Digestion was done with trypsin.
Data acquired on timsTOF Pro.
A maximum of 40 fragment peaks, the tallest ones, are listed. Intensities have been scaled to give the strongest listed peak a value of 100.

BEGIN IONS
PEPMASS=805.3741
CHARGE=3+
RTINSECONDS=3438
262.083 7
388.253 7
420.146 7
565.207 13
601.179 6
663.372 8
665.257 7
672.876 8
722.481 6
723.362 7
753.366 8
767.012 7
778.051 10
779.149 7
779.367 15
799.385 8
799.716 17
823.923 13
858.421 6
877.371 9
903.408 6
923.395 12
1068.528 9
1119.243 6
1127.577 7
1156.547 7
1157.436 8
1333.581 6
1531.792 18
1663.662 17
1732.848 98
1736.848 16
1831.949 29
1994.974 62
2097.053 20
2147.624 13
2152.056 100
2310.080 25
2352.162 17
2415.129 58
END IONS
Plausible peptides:
  NM[Oxidation]GTYVSNTYEGRYVAGFVAAK [high, 90%]
PTMs: oxidation on M2
Formula: C107H160N28O34S
Bonds covered: 7 of 21
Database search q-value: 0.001
Neutral mass: 2413.100 Da
Stretches of unproven order: N1-M2, G3-T4, S7-N8, T9-V15, A16-F18, V19-K22
Annotation:
  262.083 b(2)
  388.253 y(4)
  420.146 b(4)
  565.207 b(5)-H2O
  663.372 y(7)
  665.257 b(6)-NH3
  799.385 precursor-H2O³⁺
  799.716 precursor-NH3³⁺
  858.421 y(16)-NH3²⁺
  1068.528 y(20)-NH3²⁺
  1531.792 y(14)
  1732.848 y(16)
  1831.949 y(17)
  1994.974 y(18)